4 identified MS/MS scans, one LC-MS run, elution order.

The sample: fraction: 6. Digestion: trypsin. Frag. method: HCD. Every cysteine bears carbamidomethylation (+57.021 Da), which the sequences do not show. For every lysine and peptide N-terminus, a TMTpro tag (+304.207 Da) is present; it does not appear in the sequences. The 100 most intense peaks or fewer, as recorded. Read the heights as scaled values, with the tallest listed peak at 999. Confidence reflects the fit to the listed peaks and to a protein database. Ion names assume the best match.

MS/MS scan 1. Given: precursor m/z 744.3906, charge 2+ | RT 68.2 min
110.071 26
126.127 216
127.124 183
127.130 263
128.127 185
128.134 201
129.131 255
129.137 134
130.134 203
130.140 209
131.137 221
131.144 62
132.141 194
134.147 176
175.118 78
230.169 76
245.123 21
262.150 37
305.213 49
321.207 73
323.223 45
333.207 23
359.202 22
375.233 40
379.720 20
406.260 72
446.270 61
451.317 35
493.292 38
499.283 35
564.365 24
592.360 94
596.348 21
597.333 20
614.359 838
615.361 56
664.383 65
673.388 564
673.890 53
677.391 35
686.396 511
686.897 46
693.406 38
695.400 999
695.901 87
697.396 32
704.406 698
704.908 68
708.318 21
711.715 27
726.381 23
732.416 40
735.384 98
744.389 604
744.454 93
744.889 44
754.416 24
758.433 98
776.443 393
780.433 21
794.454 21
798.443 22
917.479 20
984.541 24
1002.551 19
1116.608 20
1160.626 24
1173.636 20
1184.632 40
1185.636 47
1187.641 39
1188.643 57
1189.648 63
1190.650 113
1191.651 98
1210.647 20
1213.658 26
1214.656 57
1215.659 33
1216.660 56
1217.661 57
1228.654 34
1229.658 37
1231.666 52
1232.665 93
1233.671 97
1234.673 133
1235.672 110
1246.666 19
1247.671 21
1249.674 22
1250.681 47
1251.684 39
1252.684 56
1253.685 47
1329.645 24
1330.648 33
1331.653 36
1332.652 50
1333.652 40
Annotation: 695.40 prec-H3PO4++, 614.36 y6, 744.39 prec++, 776.44 b5-H3PO4, 127.13 reporter, 129.13 reporter, 131.14 reporter, 126.13 reporter, 130.14 reporter, 130.13 reporter, 128.13 reporter, 132.14 reporter, 128.13 reporter, 127.12 reporter, 134.15 reporter, 129.14 reporter, 735.38 prec-H2O++, 592.36 b3, 695.90 prec-H3PO4++ iso1, 175.12 y1, 406.26 b1, 131.14 reporter, 446.27 y4, 615.36 y6 iso1, 305.21 tag ion, 744.89 prec++ iso1, 375.23 y3, 693.41 b4, 493.29 b2, 262.15 y2, 697.40 y7-H3PO4, 984.54 y10-H3PO4, 564.37 a3, 798.44 y8-H3PO4, 245.12 y2-NH3, 596.35 y6-H2O, 597.33 y6-NH3
Top candidate: TSVTT(ph)PAALSR (99%)
Error: -3.4 ppm | Intensity explained: 58% | Observed mass: 1486.767 Da

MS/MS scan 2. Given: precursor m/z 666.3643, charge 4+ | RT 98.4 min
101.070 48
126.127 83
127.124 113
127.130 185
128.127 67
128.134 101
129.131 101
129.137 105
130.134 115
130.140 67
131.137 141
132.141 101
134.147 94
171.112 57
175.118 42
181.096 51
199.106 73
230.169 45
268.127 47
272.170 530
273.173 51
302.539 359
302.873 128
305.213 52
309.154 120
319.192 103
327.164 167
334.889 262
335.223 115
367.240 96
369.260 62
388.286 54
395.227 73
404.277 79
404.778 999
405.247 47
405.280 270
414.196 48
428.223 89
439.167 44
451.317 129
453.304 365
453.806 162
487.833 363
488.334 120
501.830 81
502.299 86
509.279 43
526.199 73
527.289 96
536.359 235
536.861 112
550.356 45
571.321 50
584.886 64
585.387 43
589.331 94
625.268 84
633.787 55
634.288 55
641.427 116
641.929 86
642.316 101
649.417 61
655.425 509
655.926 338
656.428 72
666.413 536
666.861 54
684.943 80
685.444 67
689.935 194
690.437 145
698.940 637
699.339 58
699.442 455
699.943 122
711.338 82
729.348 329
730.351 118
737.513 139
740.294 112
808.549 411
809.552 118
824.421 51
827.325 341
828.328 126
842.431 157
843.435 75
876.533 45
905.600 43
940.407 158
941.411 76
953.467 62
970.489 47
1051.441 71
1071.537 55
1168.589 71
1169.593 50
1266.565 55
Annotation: 404.78 b2++, 698.94 b8++, 272.17 y2, 655.43 b7++, 699.44 b8++ iso1, 808.55 b2, 453.30 b3++, 827.33 y7, 655.93 b7++ iso1, 729.35 y7-H3PO4, 405.28 b2++ iso1, 689.94 b8-H2O++, 127.13 reporter, 327.16 int(PTQ), 453.81 b3++ iso1, 940.41 y8, 842.43 y8-H3PO4, 690.44 b8-H2O++ iso1, 131.14 reporter, 737.51 b1, 828.33 y7 iso1, 699.94 b8++ iso2, 309.15 int(PTQ-H2O), 809.55 b2 iso1, 730.35 y7-H3PO4 iso1, 130.13 reporter, 127.12 reporter, 740.29 y6, 129.14 reporter, 129.13 reporter, 132.14 reporter, 128.13 reporter, 642.32 y6-H3PO4, 527.29 y5-H3PO4, 589.33 int(PPPPIS), 134.15 reporter, 428.22 y4-H3PO4, 502.30 int(PPPPI), 625.27 y5, 126.13 reporter, 501.83 b4++, 941.41 y8 iso1, 843.44 y8-H3PO4 iso1, 199.11 int(PT), 526.20 y4, 395.23 int(PPIS), 656.43 b7++ iso2, 1168.59 y11-H3PO4, 1051.44 y9-NH3, 128.13 reporter, 130.14 reporter, 369.26 b1++, 171.11 int(PT-CO), 634.29 y11++ iso1, 1071.54 y10-H3PO4, 633.79 y11++, 1266.57 y11, 305.21 tag ion, 181.10 int(PT-H2O), 273.17 y2 iso1, 1169.59 y11-H3PO4 iso1, 414.20 int(SPTQ), 101.07 Imm-Q, 405.25 int(PPPI), 970.49 y9-H3PO4, 550.36 b5++, 439.17 y3, 905.60 b3, 175.12 y1
Top candidate: KAPPPPISPTQLSDVSS(ph)PR (98%)
Error: -4.0 ppm | Intensity explained: 74% | Observed mass: 2661.428 Da

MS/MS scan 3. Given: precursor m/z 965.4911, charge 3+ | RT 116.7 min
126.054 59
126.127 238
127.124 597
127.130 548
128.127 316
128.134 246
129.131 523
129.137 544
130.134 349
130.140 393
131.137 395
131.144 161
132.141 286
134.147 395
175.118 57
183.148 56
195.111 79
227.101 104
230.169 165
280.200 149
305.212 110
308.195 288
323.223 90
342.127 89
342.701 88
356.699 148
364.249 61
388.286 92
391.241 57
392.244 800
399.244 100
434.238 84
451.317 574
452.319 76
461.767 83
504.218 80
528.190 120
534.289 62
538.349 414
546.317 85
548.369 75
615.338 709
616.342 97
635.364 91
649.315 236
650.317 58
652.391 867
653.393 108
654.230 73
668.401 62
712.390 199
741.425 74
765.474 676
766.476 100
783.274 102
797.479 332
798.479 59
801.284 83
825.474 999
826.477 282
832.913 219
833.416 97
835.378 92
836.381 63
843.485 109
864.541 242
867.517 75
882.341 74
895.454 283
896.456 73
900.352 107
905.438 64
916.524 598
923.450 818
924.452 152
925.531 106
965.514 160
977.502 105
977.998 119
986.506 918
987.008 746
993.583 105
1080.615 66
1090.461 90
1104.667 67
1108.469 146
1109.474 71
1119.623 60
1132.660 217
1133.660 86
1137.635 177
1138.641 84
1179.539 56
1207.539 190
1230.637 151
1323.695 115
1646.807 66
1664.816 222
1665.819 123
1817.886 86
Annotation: 825.47 b6-H3PO4, 986.51 y16++, 652.39 y3, 923.45 b6, 392.24 b1, 987.01 y16++ iso1, 615.34 b4-H3PO4, 765.47 y4, 127.12 reporter, 451.32 y1, 127.13 reporter, 129.14 reporter, 129.13 reporter, 538.35 y2, 131.14 reporter, 134.15 reporter, 130.14 reporter, 130.13 reporter, 128.13 reporter, 308.20 int(PLP), 132.14 reporter, 895.45 a6, 826.48 b6-H3PO4 iso1, 128.13 reporter, 864.54 y5, 126.13 reporter, 649.32 int(PPLPED), 1664.82 y13, 832.91 y13++, 1132.66 b9-H3PO4, 712.39 b5-H3PO4, 1137.64 y8, 131.14 reporter, 924.45 b6 iso1, 1230.64 b9, 1665.82 y13 iso1, 528.19 int(PEDGE), 978.00 y16-H2O++ iso1, 1323.70 y10, 305.21 tag ion, 653.39 y3 iso1, 977.50 y16-H2O++, 993.58 y6, 227.10 int(PE), 766.48 y4 iso1, 833.42 y13++ iso1, 616.34 b4-H3PO4 iso1, 635.36 y3-NH3, 342.13 int(PED), 1133.66 b9-H3PO4 iso1, 546.32 b3, 1138.64 y8 iso1, 195.11 int(PP), 452.32 y1 iso1, 896.46 a6 iso1, 1646.81 y13-H2O, 1080.62 y7, 905.44 b6-H2O, 534.29 int(PPLPE), 364.25 a1, 1119.62 y8-H2O, 650.32 int(PPLPED) iso1
Top candidate: SPGS(ph)PLPPLPEDGEGSEVINSK (95%)
Error: -3.2 ppm | Intensity explained: 81% | Observed mass: 2893.451 Da

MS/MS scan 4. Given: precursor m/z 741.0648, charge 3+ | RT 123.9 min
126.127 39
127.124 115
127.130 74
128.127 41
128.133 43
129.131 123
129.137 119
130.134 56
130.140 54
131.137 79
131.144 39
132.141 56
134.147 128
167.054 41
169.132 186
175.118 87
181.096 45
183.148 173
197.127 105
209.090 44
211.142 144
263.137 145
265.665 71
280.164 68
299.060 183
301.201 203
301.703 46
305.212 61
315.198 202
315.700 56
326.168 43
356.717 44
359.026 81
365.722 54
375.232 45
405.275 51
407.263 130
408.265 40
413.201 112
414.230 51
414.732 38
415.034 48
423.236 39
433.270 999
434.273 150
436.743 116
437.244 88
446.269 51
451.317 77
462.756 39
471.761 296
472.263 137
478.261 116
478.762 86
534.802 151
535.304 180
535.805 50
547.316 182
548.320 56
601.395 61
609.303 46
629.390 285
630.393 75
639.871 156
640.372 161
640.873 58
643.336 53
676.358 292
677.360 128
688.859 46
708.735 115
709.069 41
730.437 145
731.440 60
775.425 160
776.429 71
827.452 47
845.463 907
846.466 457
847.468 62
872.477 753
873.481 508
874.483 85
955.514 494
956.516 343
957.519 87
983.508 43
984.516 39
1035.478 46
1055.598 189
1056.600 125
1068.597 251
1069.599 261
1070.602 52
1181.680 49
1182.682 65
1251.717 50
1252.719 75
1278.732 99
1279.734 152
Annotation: 433.27 b1, 845.46 b5, 872.48 y8, 873.48 y8 iso1, 955.51 y9-H3PO4, 846.47 b5 iso1, 956.52 y9-H3PO4 iso1, 676.36 y6, 629.39 b3, 1069.60 y10-H3PO4 iso1, 1068.60 y10-H3PO4, 1055.60 b7, 169.13 int(PV-CO), 547.32 y5, 535.30 y10-H3PO4++ iso1, 183.15 int(PL-CO), 640.37 y12-H3PO4++ iso1, 775.43 y7, 639.87 y12-H3PO4++, 1279.73 y12-H3PO4 iso1, 534.80 y10-H3PO4++, 434.27 b1 iso1, 730.44 b4, 211.14 int(PL), 677.36 y6 iso1, 134.15 reporter, 1056.60 b7 iso1, 129.13 reporter, 129.14 reporter, 436.74 y8++, 478.26 y9-H3PO4++, 127.12 reporter, 413.20 int(PVTD), 197.13 int(PV), 1278.73 y12-H3PO4, 437.24 y8++ iso1, 175.12 y1, 957.52 y9-H3PO4 iso2, 478.76 y9-H3PO4++ iso1, 874.48 y8 iso2, 131.14 reporter, 1252.72 b9-H3PO4 iso1, 630.39 b3 iso1, 127.13 reporter, 776.43 y7 iso1, 1182.68 y11-H3PO4 iso1, 847.47 b5 iso2, 305.21 tag ion, 601.40 a3, 731.44 b4 iso1, 640.87 y12-H3PO4++ iso2, 132.14 reporter, 130.13 reporter, 548.32 y5 iso1, 130.14 reporter, 1070.60 y10-H3PO4 iso2, 446.27 y4, 405.28 a1, 535.81 y10-H3PO4++ iso2, 1251.72 b9-H3PO4, 1181.68 y11-H3PO4, 827.45 b5-H2O, 688.86 y12++, 1035.48 y9-H2O, 375.23 y3, 326.17 int(DPL), 128.13 reporter, 128.13 reporter, 126.13 reporter, 131.14 reporter
Top candidate: QPVTDPLLT(ph)PVETASIR (99%)
Error: -0.1 ppm | Intensity explained: 81% | Observed mass: 2220.173 Da